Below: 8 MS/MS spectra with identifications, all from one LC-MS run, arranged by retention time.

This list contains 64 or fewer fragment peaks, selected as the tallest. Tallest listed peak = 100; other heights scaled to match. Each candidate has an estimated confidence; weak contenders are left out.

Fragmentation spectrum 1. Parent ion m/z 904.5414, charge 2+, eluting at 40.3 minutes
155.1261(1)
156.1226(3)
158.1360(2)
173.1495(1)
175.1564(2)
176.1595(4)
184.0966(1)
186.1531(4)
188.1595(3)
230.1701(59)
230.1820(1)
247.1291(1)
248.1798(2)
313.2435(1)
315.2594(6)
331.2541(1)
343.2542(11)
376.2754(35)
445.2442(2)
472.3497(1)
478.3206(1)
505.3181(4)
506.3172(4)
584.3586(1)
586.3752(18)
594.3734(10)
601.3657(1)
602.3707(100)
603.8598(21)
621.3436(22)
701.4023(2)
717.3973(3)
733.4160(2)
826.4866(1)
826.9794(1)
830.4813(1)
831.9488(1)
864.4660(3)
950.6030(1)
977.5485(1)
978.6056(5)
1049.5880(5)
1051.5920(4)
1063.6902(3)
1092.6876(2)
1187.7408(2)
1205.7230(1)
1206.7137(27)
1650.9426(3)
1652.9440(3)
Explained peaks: intact tag 230.1701 | a(1)+ 315.2594 | b(1)+ 343.2542 | y(1)+ 376.2754 | a(2)+ 478.3206 | y(2)+ 505.3181 | b(2)+ 506.3172 | y(3)-H2O+ 584.3586 | internal DK(tmt)I 586.3752 | y(6)++ 594.3734 | y(3)+ 602.3707 | b(6)++ 603.8598 | b(3)+ 621.3436 | internal DK(tmt)ID 701.4023 | y(4)+ 717.3973 | y(8)++ 733.4160 | y(5)+ 830.4813 | a(4)+ 950.6030 | b(4)+ 978.6056 | y(6)+ 1187.7408 | b(6)+ 1206.7137
Match: (tmt)-LYDK(tmt)IDPEK(tmt) 0.99
Elemental formula: C75[13C]12H141N14[15N]3O23
Organism: Mus musculus

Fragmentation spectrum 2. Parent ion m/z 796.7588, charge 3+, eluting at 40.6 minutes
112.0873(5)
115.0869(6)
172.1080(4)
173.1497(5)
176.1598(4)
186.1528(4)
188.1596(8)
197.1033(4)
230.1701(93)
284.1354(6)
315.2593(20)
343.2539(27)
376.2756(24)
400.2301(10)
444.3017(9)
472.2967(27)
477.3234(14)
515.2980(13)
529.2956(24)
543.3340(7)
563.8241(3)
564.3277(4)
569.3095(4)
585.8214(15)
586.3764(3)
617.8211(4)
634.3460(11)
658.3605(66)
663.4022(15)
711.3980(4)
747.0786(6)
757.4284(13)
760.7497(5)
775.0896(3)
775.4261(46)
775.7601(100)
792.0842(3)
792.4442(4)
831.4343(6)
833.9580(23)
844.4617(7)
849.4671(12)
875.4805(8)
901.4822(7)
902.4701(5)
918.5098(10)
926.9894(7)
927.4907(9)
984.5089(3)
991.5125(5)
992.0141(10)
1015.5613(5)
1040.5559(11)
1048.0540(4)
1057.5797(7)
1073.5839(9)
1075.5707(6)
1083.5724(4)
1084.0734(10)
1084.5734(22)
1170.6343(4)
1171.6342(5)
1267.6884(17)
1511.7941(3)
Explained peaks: imm R-NH3 112.0873 | intact tag 230.1701 | a(1)+ 315.2593 | b(1)+ 343.2539 | y(1)+ 376.2756 | internal VSGR 400.2301 | a(2)+ 444.3017 | b(2)+ 472.2967 | y(2)+ 477.3234 | b(8)++ 529.2956 | b(3)+ 543.3340 | b(9)-NH3++ 569.3095 | y(8)-CH4SO++ 585.8214 | y(8)++ 617.8211 | b(4)+ 658.3605 | y(3)+ 663.4022 | b(5)+ 757.4284 | precursor-CH4SO+++ 775.4261 | precursor-CH4SO+++ isotope 775.7601 | y(4)+ 792.4442 | b(6)+ 844.4617 | y(5)-CH4SO+ 875.4805 | b(7)+ 901.4822 | b(8)-NH3+ 1040.5559 | b(8)+ 1057.5797 | y(7)-CH4SO+ 1073.5839 | y(8)-CH4SO+ 1170.6343 | y(8)-CH4SO+ isotope 1171.6342 | y(9)-CH4SO+ 1267.6884
Match: (tmt)-LEADVSGRPPPTM(ox)EWTK(tmt) 0.90; else (tmt)-LEADVSGRP(ox)PPTMEWTK(tmt) 0.05
Elemental formula: C100[13C]8H172N24[15N]2O32S
Organism: Mus musculus

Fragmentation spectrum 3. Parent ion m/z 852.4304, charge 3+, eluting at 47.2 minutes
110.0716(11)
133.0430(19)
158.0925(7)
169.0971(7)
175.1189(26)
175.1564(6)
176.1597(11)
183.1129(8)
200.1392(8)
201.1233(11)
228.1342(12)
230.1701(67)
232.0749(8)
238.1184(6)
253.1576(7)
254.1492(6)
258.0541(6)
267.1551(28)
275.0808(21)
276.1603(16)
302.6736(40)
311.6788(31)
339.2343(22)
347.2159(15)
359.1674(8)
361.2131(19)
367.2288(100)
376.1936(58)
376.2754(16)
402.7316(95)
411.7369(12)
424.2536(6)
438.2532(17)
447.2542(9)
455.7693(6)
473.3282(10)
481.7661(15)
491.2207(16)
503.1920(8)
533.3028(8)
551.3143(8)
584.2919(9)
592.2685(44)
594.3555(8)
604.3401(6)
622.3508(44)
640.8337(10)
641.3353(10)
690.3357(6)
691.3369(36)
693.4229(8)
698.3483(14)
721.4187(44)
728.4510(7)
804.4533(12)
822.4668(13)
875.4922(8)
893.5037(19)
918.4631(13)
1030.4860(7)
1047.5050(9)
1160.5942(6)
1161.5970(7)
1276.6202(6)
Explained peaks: imm H 110.0716 | imm C(cam) 133.0430 | y(1)-NH3+ 158.0925 | y(1)+ 175.1189 | internal VT-H2O 183.1129 | internal NL-CO 200.1392 | internal VT 201.1233 | internal NL 228.1342 | intact tag 230.1701 | internal AC(cam) 232.0749 | b(3)-H2O++ 267.1551 | internal C(cam)N 275.0808 | b(3)++ 276.1603 | b(4)-H2O++ 302.6736 | b(4)++ 311.6788 | a(1)+ 339.2343 | y(3)-NH3+ 359.1674 | b(5)++ 361.2131 | b(1)+ 367.2288 | y(3)+ 376.1936 | b(6)-H2O++ 402.7316 | b(6)++ 411.7369 | b(7)-H2O++ 438.2532 | b(7)++ 447.2542 | y(4)+ 491.2207 | internal C(cam)NLD 503.1920 | b(3)-H2O+ 533.3028 | b(3)+ 551.3143 | b(9)++ 584.2919 | y(5)+ 592.2685 | a(4)+ 594.3555 | b(4)-H2O+ 604.3401 | b(4)+ 622.3508 | b(10)++ 640.8337 | b(10)++ isotope 641.3353 | y(6)+ 691.3369 | a(5)+ 693.4229 | b(11)++ 698.3483 | b(5)+ 721.4187 | b(6)-H2O+ 804.4533 | b(6)+ 822.4668 | b(7)-H2O+ 875.4922 | b(7)+ 893.5037 | y(8)+ 918.4631 | y(9)-NH3+ 1030.4860 | y(9)+ 1047.5050 | y(10)+ 1160.5942 | y(10)+ isotope 1161.5970
Match: (tmt)-HPSAVTAC(cam)NLDLENLVTDSNR 0.99
Elemental formula: C103[13C]4H176N31[15N]O38S
Organism: Mus musculus

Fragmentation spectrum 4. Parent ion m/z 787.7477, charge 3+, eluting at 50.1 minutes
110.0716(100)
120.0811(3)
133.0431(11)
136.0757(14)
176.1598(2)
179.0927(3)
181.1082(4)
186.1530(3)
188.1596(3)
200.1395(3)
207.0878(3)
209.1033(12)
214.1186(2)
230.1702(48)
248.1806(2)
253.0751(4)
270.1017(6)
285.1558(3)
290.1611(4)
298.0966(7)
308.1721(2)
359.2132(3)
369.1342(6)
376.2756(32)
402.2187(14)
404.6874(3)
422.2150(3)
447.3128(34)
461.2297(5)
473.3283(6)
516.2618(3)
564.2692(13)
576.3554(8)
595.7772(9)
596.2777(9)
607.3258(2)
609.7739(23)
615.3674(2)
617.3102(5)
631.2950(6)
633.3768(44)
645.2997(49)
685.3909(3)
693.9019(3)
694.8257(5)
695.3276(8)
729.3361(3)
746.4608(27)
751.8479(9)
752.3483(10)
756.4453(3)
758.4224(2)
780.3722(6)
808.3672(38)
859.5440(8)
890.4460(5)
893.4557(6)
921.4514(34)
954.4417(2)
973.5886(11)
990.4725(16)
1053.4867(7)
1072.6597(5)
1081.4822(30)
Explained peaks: imm H 110.0716 | imm C(cam) 133.0431 | imm Y 136.0757 | internal HA-CO 181.1082 | internal HA 209.1033 | internal VN 214.1186 | intact tag 230.1702 | internal C(cam)H-CO 270.1017 | internal AVN 285.1558 | internal C(cam)H 298.0966 | internal HAV 308.1721 | internal C(cam)HA 369.1342 | y(1)+ 376.2756 | b(2)+ 402.2187 | internal HAVN 422.2150 | y(2)+ 447.3128 | b(4)+ 516.2618 | y(3)+ 576.3554 | b(9)++ 609.7739 | y(4)-H2O+ 615.3674 | a(5)+ 617.3102 | y(4)+ 633.3768 | b(5)+ 645.2997 | b(11)++ 694.8257 | b(11)++ isotope 695.3276 | y(5)+ 746.4608 | b(12)++ 751.8479 | b(12)++ isotope 752.3483 | a(6)+ 780.3722 | b(6)+ 808.3672 | y(6)+ 859.5440 | a(7)+ 893.4557 | b(7)+ 921.4514 | y(7)+ 973.5886 | a(8)+ 1053.4867 | y(8)+ 1072.6597 | b(8)+ 1081.4822
Match: (tmt)-GDGGEYLC(cam)HAVNIIGEAK(tmt) 0.99
Elemental formula: C97[13C]8H167N25[15N]2O32S

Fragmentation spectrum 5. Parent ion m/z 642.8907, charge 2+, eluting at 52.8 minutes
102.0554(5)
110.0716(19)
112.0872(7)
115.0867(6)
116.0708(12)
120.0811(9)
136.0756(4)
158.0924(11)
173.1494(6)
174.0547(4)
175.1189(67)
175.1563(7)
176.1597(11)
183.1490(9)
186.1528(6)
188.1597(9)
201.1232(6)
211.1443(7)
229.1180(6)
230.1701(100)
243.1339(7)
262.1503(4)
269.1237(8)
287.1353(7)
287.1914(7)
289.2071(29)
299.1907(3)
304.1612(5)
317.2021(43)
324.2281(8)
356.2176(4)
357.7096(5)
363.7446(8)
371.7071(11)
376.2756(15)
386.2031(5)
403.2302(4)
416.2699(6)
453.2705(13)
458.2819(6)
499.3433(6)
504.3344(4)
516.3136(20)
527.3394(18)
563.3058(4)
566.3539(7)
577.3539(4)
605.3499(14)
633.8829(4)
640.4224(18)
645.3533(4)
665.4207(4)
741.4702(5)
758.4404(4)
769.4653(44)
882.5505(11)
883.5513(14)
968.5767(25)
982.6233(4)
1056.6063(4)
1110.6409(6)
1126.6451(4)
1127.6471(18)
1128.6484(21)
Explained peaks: imm E 102.0554 | imm R-NH3 112.0872 | y(1)-NH3+ 158.0924 | y(1)+ 175.1189 | internal PL-CO 183.1490 | internal VE-CO 201.1232 | internal PL 211.1443 | internal VE 229.1180 | intact tag 230.1701 | internal LE 243.1339 | y(2)-NH3+ 287.1353 | a(1)+ 289.2071 | y(2)+ 304.1612 | b(1)+ 317.2021 | internal PLL 324.2281 | internal LLE 356.2176 | y(3)-NH3+ 386.2031 | y(3)+ 403.2302 | internal PLLE 453.2705 | a(3)+ 499.3433 | y(4)+ 516.3136 | b(3)+ 527.3394 | internal PLLEI 566.3539 | precursor-H2O++ 633.8829 | b(4)+ 640.4224 | y(5)+ 645.3533 | internal PLLEIV 665.4207 | a(5)+ 741.4702 | y(6)+ 758.4404 | b(5)+ 769.4653 | b(6)+ 882.5505 | y(8)+ 968.5767
Match: (tmt)-SPLLEIVER 0.99
Elemental formula: C55[13C]4H102N13[15N]O17
Organism: Mus musculus

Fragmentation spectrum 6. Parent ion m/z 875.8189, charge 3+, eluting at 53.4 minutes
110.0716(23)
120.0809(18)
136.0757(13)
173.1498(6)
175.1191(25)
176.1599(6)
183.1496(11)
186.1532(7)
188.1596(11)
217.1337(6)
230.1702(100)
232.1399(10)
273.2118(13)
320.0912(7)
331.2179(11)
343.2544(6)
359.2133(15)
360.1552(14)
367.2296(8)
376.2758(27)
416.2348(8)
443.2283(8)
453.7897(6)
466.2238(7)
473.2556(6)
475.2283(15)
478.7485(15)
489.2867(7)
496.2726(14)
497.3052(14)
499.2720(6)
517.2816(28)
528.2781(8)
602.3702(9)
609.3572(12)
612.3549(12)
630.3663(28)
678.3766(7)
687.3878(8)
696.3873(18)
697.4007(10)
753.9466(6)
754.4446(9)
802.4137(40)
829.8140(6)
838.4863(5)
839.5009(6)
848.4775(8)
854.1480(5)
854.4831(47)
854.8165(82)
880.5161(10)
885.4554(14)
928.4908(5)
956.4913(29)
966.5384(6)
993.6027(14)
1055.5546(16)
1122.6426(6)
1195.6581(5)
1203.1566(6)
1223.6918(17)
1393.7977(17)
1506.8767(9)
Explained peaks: imm F 120.0809 | y(1)+ 175.1191 | intact tag 230.1702 | internal GDM(ox) 320.0912 | a(1)+ 331.2179 | b(1)+ 359.2133 | b(2)+ 416.2348 | y(5)++ 453.7897 | a(3)+ 489.2867 | y(6)++ 497.3052 | b(3)-H2O+ 499.2720 | b(3)+ 517.2816 | a(4)+ 602.3702 | y(8)++ 612.3549 | b(4)+ 630.3663 | b(5)+ 687.3878 | y(10)++ 697.4007 | y(11)++ 753.9466 | y(11)++ isotope 754.4446 | b(6)+ 802.4137 | precursor-CH4SO+++ 854.4831 | precursor-CH4SO+++ isotope 854.8165 | b(7)-CH4SO+ 885.4554 | b(8)-CH4SO+ 956.4913 | y(6)+ 993.6027 | b(9)-CH4SO+ 1055.5546 | y(7)+ 1122.6426 | y(8)+ 1223.6918 | y(10)+ 1393.7977 | y(11)+ 1506.8767
Match: (tmt)-EGTIGDM(ox)AVLGITESFQVK(tmt)R 0.99
Elemental formula: C109[13C]8H195N27[15N]2O36S
Organism: Mus musculus

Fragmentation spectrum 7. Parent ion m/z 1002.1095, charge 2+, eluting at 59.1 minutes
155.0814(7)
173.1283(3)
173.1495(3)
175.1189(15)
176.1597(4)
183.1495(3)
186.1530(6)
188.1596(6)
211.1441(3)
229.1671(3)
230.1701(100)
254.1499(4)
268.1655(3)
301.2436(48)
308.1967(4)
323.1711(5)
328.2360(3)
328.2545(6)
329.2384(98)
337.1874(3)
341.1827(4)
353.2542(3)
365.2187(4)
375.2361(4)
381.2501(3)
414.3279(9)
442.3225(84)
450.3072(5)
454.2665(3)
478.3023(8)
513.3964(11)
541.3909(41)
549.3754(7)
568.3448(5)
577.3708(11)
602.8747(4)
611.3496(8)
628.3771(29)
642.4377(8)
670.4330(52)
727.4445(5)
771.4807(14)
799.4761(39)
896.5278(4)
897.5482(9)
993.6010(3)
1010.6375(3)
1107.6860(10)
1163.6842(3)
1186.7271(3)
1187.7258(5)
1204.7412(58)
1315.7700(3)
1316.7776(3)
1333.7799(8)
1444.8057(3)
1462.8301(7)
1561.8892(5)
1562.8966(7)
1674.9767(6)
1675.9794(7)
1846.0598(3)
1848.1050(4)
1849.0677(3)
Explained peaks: internal PG 155.0814 | y(1)+ 175.1189 | internal PL-CO 183.1495 | internal PL 211.1441 | intact tag 230.1701 | internal VPG 254.1499 | internal PLG 268.1655 | a(1)+ 301.2436 | internal PPL 308.1967 | b(1)+ 329.2384 | internal PGVS 341.1827 | internal PPLG 365.2187 | y(3)+ 375.2361 | internal PLGL 381.2501 | a(2)+ 414.3279 | b(2)+ 442.3225 | internal PGVSI 454.2665 | internal PPLGL 478.3023 | a(3)+ 513.3964 | b(3)+ 541.3909 | internal PPLGLV 577.3708 | y(12)++ 602.8747 | y(6)-NH3+ 611.3496 | y(6)+ 628.3771 | a(4)+ 642.4377 | b(4)+ 670.4330 | y(7)+ 727.4445 | a(5)+ 771.4807 | b(5)+ 799.4761 | b(6)+ 896.5278 | y(9)+ 897.5482 | y(10)+ 1010.6375 | y(11)+ 1107.6860 | b(9)+ 1163.6842 | y(12)-H2O+ 1186.7271 | y(12)-H2O+ isotope 1187.7258 | y(12)+ 1204.7412 | y(13)-H2O+ 1315.7700 | y(13)-H2O+ isotope 1316.7776 | y(13)+ 1333.7799 | y(14)-H2O+ 1444.8057 | y(14)+ 1462.8301 | y(15)+ 1561.8892 | y(15)+ isotope 1562.8966 | y(16)+ 1674.9767 | y(16)+ isotope 1675.9794
Match: (tmt)-VLVEEPPLGLVPGVSIR 0.99
Elemental formula: C90[13C]4H160N21[15N]O25
Organism: Mus musculus

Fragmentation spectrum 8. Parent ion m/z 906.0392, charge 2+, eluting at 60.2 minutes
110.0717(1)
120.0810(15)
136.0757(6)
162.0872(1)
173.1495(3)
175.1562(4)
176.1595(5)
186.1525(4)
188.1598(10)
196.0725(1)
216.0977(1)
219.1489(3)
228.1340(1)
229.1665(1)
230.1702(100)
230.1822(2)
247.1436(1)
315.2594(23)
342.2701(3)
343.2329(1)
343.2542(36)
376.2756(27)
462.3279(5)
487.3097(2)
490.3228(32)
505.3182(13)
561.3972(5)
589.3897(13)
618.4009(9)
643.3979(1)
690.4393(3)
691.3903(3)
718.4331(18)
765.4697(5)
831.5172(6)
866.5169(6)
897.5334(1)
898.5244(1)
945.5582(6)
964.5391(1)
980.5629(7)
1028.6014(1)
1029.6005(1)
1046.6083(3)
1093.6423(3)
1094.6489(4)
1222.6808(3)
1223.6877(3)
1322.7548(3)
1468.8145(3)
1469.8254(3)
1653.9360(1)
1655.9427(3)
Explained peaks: imm F 120.0810 | internal NT 216.0977 | internal FV-CO 219.1489 | internal LN 228.1340 | intact tag 230.1702 | internal FV 247.1436 | a(1)+ 315.2594 | b(1)+ 343.2542 | y(1)+ 376.2756 | a(2)+ 462.3279 | y(2)-H2O+ 487.3097 | b(2)+ 490.3228 | y(2)+ 505.3182 | a(3)+ 561.3972 | b(3)+ 589.3897 | y(3)+ 618.4009 | a(4)+ 690.4393 | b(4)+ 718.4331 | y(4)+ 765.4697 | b(5)+ 831.5172 | y(5)+ 866.5169 | precursor-NH3++ 897.5334 | b(6)+ 945.5582 | y(6)+ 980.5629 | b(7)-H2O+ 1028.6014 | b(7)-H2O+ isotope 1029.6005 | b(7)+ 1046.6083 | y(7)+ 1093.6423 | y(8)+ 1222.6808 | y(8)+ isotope 1223.6877 | y(10)+ 1468.8145 | y(10)+ isotope 1469.8254
Match: (tmt)-IFVELNTFLEK(tmt) 0.99
Elemental formula: C81[13C]8H141N15[15N]2O22
Organism: Mus musculus

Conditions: The sample was obtained from Mus musculus. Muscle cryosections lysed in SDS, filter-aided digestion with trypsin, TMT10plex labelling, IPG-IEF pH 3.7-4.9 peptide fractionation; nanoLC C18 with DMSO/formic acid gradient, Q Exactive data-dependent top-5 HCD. The sample: strain: C57BL/6 background; material: tibialis anterior muscle; health: mixed: healthy and Duchenne muscular dystrophy models; multiplexed genotypes: wild type, mdx, mdx52 (3 mice each); fraction: IEF fraction 56. Proteolytic enzyme: trypsin. Acquisition: HCD on Q Exactive.